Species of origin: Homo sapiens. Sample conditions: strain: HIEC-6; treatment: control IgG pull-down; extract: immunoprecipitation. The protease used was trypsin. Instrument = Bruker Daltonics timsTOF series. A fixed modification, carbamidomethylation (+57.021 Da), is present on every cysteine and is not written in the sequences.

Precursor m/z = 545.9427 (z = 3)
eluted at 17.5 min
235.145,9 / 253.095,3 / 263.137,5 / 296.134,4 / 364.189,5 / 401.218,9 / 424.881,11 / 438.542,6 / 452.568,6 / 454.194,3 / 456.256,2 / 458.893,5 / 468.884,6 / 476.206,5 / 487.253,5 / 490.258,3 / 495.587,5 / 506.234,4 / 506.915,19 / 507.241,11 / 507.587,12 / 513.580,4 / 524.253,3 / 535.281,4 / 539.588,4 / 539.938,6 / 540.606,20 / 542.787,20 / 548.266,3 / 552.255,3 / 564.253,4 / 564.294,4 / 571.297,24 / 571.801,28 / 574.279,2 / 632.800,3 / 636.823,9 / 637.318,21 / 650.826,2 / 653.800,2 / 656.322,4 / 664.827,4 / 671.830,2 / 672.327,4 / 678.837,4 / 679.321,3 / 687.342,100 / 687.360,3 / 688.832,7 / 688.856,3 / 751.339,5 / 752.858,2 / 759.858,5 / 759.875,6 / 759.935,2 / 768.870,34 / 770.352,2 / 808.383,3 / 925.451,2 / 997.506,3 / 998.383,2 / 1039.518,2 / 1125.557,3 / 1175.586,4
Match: VYTMGPPRE(me)ELSSR (15%) or VYTMGPPR(me)EELSSR (15%) or VYTMGPPREE(me)LSSR (5%)
Identified fragments (best match): 687.342 [y12(2+)], 768.870 [y13(2+)], 571.801 [y10(2+) isotope], 571.297 [y10(2+)], 542.787 [y9(2+)], 424.881 [y11(3+)], 235.145 [a2], 636.823 [y11(2+)], 539.938 [precursor-H2O(3+)], 759.875 [y13-H2O(2+)], 364.189 [b3], 263.137 [b2], 678.837 [b12-H2O(2+)], 524.253 [a5], 552.255 [b5], 679.321 [b12-NH3(2+)], 574.279 [y5-NH3]